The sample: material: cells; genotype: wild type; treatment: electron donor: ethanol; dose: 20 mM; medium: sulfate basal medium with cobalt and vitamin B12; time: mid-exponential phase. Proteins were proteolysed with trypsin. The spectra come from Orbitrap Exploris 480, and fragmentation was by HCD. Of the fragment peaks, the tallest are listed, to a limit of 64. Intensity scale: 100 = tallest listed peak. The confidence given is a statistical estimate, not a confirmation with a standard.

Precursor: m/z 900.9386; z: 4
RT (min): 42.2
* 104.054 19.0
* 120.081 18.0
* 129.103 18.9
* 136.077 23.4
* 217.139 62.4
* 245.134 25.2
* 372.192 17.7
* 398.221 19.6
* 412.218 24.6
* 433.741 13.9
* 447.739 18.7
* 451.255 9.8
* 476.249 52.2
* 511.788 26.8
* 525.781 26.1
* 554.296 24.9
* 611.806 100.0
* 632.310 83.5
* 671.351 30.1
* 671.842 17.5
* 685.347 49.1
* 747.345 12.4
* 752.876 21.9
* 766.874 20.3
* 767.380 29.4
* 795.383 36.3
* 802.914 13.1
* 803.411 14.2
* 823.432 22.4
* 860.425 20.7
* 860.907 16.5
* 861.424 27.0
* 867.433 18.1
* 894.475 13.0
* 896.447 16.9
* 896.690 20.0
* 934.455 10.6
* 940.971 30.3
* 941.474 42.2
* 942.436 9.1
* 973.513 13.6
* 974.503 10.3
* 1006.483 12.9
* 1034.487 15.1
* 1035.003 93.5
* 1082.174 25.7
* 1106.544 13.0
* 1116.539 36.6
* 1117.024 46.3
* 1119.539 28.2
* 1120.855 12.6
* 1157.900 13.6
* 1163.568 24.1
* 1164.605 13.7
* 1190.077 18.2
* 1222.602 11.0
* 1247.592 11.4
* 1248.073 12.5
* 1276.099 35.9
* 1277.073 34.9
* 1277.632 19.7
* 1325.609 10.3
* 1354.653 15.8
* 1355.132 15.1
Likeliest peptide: MIIGRDHAGVGDFYGMFEAQEIFDRIPYAD(-h2o)GK
Confidence in the match: 85%
Next best: none of these, 15%
PTMs: dehydration on D30; Molecular formula: C163H238N42O47S2; Precursor mass error: +8.0 ppm; Bonds covered: 17 of 31; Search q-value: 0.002; Protein match: sulfate adenylyltransferase (sat, A0A4P6HMC6); Position in protein: 303-334; Stretches of unproven order: M1-I2, I3-H7, Q20-D24, R25-I26, P27-Y28, A29-K32
Ions assigned: 372.192 y4; 632.310 y6; 451.255 y8²⁺; 767.380 y13²⁺; 802.914 y14²⁺; 867.433 y15²⁺; 940.971 y16²⁺; 1006.483 y17²⁺; 1035.003 y18²⁺; 1116.539 y19²⁺; 1190.077 y20²⁺; 1247.592 y21²⁺; 1276.099 y22²⁺; 1325.609 y23²⁺; 1119.539 y30³⁺; 245.134 b2; 823.432 b7; 412.218 b7²⁺; 894.475 b8; 447.739 b8²⁺; 476.249 b9²⁺; 525.781 b10²⁺; 554.296 b11²⁺; 1222.602 b12; 611.806 b12²⁺; 685.347 b13²⁺; 766.874 b14²⁺; 795.383 b15²⁺; 860.907 b16²⁺; 1034.487 b19²⁺; 129.103 y1-H2O; 934.455 b9-NH3; 217.139 a2; 896.447 prec-H2O⁴⁺; 896.690 prec-NH3⁴⁺; 104.054 M immonium; 120.081 F immonium; 136.077 Y immonium; 803.411 y14²⁺ isotope; 941.474 y16²⁺ isotope